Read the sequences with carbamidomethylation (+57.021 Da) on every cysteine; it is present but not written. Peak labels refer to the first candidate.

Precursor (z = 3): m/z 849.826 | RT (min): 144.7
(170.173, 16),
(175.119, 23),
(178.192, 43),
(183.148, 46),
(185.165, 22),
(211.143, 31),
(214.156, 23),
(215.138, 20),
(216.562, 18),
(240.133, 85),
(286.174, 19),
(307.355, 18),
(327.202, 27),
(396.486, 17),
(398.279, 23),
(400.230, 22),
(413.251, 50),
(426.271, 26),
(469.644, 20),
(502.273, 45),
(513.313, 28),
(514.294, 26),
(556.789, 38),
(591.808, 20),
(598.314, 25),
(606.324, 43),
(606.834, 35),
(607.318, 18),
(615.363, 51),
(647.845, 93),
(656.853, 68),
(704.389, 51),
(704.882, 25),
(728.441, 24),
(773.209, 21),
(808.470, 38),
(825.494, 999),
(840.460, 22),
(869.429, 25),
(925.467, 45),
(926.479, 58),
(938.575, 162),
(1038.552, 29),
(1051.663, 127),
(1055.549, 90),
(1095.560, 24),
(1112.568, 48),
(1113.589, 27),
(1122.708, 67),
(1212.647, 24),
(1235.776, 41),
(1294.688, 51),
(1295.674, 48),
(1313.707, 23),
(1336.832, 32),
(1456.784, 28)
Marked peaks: 175.119 -> y1, 502.273 -> y4, 615.363 -> y5, 728.441 -> y6, 825.494 -> y7, 413.251 -> y7^2, 938.575 -> y8, 1051.663 -> y9, 1122.708 -> y10, 1235.776 -> y11, 1336.832 -> y12, 327.202 -> b3, 426.271 -> b4, 1055.549 -> b10, 1112.568 -> b11, 808.470 -> y7-NH3, 1095.560 -> b11-NH3, 1294.688 -> b13-H2O, 1295.674 -> b13-NH3, 185.165 -> a2, 398.279 -> a4, 183.148 -> internal PI-CO, 211.143 -> internal PI, 215.138 -> internal TL, 286.174 -> internal TLA
Top candidate: VLNVNTM[Oxidation]GPIGVTLALLPLLQQAR - 99%
PTMs: oxidation on M7 | Calculated mass: 2546.4618 Da | Share of listed intensity explained: 67% | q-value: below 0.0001 | From protein: Retinol dehydrogenase 5 (RDH5, Q92781) | Residues: 132-155 | Measured neutral mass: 2546.456 Da | Residues whose order the peaks leave open: V1-N3, N5-I10, Q21-A23

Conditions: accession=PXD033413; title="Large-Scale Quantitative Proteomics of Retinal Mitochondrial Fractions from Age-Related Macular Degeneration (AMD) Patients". Species sampled: Homo sapiens. Peptides were produced with trypsin as the protease. Spectra were acquired on Orbitrap Fusion Lumos.